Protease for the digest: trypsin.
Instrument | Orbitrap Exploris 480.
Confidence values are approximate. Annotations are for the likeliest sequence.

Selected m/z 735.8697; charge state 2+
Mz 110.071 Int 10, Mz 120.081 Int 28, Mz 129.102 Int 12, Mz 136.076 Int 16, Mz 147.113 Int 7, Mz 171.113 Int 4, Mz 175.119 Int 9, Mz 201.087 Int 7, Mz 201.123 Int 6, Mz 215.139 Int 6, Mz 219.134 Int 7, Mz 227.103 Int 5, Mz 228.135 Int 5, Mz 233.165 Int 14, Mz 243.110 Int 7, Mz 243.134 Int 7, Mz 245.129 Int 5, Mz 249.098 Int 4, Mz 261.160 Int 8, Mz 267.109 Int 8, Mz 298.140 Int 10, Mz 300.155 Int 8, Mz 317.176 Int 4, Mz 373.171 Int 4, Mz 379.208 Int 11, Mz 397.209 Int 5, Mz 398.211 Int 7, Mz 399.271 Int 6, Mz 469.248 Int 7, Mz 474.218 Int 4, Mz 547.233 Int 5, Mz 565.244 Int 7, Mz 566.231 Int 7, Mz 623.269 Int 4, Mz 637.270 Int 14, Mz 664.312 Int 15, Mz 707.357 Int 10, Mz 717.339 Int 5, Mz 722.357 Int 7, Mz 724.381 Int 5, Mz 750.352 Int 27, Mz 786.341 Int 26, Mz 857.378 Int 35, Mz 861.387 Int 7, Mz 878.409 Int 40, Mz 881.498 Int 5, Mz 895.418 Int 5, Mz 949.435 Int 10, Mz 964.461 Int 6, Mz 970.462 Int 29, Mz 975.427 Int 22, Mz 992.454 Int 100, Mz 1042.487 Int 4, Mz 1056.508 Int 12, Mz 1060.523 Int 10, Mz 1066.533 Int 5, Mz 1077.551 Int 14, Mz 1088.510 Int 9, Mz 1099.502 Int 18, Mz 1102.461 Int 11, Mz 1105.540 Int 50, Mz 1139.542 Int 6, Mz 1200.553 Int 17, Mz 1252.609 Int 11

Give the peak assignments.
y2 219.134, b5 566.231, b6 637.270, b7 750.352, b8 878.409, b9 992.454, b10 1105.540, b11 1252.609, y2-H2O 201.123, b8-NH3 861.387, b9-NH3 975.427, b10-NH3 1088.510, a7 722.357, a9 964.461, a10 1077.551, internal-NI 228.135, internal-IF-CO 233.165, internal-QN 243.110, internal-IF 261.160, immonium H 110.071, immonium F 120.081

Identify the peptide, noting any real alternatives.
NEGHQAIQNIFIS
Conf.: almost certain
Also possible: nothing close

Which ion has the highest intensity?
You are looking at b9 at m/z 992.454, which corresponds to the first 9 residues (NEGHQAIQN), charge 1+.